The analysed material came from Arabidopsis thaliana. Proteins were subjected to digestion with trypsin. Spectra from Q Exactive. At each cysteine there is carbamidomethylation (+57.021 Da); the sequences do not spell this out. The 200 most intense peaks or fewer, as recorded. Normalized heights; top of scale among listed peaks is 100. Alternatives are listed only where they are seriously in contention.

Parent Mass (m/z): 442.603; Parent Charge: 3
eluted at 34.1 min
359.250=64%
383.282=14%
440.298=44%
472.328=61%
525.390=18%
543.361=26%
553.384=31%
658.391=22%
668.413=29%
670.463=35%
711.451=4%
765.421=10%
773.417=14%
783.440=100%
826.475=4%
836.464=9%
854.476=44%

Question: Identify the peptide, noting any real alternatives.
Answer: RLLGLDDALALR (confidence 99%)

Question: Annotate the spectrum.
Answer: 783.44: b7, 472.33: y4, 440.30: b4, 854.48: b8, 553.38: b5, 668.41: b6, 543.36: y5, 658.39: y6, 525.39: a5, 383.28: b3, 773.42: y7, 765.42: b7-H2O, 836.46: b8-H2O

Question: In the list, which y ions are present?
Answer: y4, y5, y6 and y7.

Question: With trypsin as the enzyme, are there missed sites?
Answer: Uncut after R1; total 1.

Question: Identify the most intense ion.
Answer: That's b7 at m/z 783.440, in other words the first 7 residues (RLLGLDD), charge 1+.

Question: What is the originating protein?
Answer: PB1 domain-containing protein (AN1_LOCUS7164, A0A654EQW2), residues 226 to 237 (shared; other genes: 5).